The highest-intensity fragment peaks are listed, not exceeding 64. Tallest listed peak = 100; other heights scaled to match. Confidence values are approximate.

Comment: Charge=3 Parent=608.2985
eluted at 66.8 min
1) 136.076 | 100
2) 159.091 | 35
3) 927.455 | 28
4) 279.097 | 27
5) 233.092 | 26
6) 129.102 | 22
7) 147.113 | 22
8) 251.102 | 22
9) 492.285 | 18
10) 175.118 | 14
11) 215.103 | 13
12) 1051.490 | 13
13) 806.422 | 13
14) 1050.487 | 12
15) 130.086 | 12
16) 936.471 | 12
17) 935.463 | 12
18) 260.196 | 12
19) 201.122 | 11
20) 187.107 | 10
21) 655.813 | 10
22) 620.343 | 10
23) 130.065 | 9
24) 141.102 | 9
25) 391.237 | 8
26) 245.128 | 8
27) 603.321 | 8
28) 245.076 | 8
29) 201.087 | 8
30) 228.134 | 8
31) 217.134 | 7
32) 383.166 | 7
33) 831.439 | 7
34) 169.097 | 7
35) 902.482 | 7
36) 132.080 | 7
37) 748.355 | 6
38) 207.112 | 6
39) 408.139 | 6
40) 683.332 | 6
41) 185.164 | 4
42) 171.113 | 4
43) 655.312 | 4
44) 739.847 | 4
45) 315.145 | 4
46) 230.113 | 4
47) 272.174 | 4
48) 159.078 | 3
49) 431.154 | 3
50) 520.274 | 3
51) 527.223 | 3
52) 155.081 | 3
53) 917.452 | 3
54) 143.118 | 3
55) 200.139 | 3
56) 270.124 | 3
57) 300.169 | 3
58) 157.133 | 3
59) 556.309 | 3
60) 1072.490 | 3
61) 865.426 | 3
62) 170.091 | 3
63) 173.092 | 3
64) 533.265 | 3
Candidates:
- VDIWSGTHPFYTGSQK, fairly confident
Modified residues: none | Chemical formula: C84H119N21O25 | Bonds covered: 7 of 15 | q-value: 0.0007 | Taxon: Phaeocystis antarctica | Measured neutral mass: 1821.874 Da
Fragment matches: 129.102 = y1-H2O, 130.086 = y1-NH3, 136.076 = Imm-Y, 147.113 = y1, 159.091 = Imm-W, 173.092 = y3-NH3++, 187.107 = a2, 215.103 = b2, 383.166 = SGTH internal, 520.274 = y5, 655.312 = y12++, 683.332 = y6, 739.847 = y13-NH3++, 748.355 = y13++, 927.455 = y8

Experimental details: Material from Phaeocystis antarctica was analysed. Peptides were produced with trypsin as the protease. Instrument of acquisition: Q Exactive.